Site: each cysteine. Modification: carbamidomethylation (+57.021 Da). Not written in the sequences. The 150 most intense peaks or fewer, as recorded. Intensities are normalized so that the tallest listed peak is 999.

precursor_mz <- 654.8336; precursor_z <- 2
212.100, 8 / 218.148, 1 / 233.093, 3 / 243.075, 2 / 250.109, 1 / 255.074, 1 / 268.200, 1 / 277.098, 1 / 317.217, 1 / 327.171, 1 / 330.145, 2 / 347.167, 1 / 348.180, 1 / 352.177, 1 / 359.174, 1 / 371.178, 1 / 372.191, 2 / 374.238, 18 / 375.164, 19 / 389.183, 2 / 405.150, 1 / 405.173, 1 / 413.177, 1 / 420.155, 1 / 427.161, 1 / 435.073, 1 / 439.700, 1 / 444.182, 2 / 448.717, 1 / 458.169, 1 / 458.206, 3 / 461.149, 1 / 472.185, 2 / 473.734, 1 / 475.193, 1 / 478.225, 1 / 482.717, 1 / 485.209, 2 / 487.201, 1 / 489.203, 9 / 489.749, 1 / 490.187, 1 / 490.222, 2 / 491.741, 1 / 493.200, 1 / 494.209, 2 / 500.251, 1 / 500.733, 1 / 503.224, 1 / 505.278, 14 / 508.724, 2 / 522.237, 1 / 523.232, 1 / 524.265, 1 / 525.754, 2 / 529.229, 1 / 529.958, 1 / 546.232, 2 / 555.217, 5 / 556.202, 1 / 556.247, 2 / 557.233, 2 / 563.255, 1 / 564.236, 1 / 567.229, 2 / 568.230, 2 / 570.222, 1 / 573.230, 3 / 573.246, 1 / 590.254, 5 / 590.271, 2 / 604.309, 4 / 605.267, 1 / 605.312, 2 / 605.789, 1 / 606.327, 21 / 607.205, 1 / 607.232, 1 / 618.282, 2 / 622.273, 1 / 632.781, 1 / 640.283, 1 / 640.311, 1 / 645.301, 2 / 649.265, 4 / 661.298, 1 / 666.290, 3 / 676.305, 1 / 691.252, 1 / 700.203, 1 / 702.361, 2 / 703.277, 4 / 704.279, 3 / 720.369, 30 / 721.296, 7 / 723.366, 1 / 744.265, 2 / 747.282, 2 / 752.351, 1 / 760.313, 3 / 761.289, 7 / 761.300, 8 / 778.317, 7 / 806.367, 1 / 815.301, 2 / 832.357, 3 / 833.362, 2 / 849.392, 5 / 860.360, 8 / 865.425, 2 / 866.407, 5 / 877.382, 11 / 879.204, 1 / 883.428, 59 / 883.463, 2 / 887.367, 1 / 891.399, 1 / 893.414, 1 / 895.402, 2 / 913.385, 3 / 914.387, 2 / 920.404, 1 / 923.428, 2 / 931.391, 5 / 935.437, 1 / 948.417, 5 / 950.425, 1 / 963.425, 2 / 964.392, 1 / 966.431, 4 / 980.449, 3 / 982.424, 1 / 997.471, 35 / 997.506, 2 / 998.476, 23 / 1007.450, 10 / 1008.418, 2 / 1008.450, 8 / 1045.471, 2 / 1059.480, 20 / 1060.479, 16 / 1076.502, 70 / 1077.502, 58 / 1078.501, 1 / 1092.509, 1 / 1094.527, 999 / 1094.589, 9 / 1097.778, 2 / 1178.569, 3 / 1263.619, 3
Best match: TIPNYNTMGVAK 99%
PTMs: none
Bonds covered: 10 of 11
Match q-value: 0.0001
From protein: Enoyl-[acyl-carrier-protein] reductase [NADH] (fabI, A0A0H3CEH0)
Residues: 161-172
Order not shown by the fragments: A11-K12
Peak identities:
218.148 → y2
317.217 → y3
374.238 → y4
505.278 → y5
606.327 → y6
720.369 → y7
883.428 → y8
997.471 → y9
1094.527 → y10
604.309 → y11++
702.361 → y7-H2O
352.177 → y7-NH3++
865.425 → y8-H2O
866.407 → y8-NH3
980.449 → y9-NH3
212.100 → int(PN)
233.093 → int(TM)
359.174 → int(MGVA)
375.164 → int(PNY)
389.183 → int(TMGV)
493.200 → int(NYNT)
590.254 → int(PNYNT)
721.296 → int(PNYNTM)
998.476 → y9 isotope

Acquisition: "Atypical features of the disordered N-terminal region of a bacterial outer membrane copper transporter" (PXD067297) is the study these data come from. Sample origin: Caulobacter vibrioides NA1000. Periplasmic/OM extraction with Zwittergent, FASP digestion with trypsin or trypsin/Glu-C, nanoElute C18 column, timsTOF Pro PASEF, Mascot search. Sample conditions: strain: NA1000; medium: PYE. The proteins underwent trypsin digestion. Run on timsTOF Pro.